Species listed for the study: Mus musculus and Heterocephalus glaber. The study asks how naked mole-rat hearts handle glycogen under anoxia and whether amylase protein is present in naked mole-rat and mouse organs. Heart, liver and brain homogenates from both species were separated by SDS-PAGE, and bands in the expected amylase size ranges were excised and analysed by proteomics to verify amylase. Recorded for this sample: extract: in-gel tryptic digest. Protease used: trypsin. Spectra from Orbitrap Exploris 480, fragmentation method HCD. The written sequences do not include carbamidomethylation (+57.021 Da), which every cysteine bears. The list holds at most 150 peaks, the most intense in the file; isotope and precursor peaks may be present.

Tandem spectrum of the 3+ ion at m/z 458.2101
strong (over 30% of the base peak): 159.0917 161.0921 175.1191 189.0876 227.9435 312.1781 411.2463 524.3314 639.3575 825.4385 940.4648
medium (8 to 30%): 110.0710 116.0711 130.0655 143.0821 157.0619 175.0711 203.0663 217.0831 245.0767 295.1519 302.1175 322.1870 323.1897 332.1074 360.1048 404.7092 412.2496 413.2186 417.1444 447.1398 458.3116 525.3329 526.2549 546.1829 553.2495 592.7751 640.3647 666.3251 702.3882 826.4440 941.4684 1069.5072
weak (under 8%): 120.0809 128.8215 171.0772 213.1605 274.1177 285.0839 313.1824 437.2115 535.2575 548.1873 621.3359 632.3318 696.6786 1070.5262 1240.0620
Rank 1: TSDEDWDLVHR (prob. 0.99)
PTMs: none; Formula: C58H85N17O22; Calculated mass: 1371.6055 Da; Precursor error: +2.2 ppm; Matched intensity: 77%; Bonds covered: 9 of 10; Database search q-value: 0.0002; Source protein: Peroxisomal multifunctional enzyme type 2 (HSD17B4, A0A0P6JHI0); Measured neutral mass: 1371.608 Da
Fragment annotation: y1 +R = 175.1191, y2 +H = 312.1781, y3 +V = 411.2463, y4 +L = 524.3314, y5 +D = 639.3575, y6 +W = 825.4385, y6++ = 413.2186, y7 +D = 940.4648, y8 +E = 1069.5072, y8++ = 535.2575, y9++ +D = 592.7751, b2 +TS = 189.0876, b5 +DED = 548.1873, y2-NH3 = 295.1519, y6-NH3++ = 404.7092, y8-H2O++ = 526.2549, b2-H2O = 171.0772, a2 = 161.0921, int. SD-CO = 175.0711, int. SD = 203.0663, int. LV = 213.1605, int. DE-CO = 217.0831, int. DE = 245.0767, int. SDE = 332.1074, int. DED = 360.1048, int. DWD = 417.1444, int. SDED = 447.1398, int. DEDW = 546.1829, immonium H = 110.0710, immonium W = 159.0917, y2 isotope = 313.1824, y3 isotope = 412.2496, y4 isotope = 525.3329, y5 isotope = 640.3647, y6 isotope = 826.4440, y7 isotope = 941.4684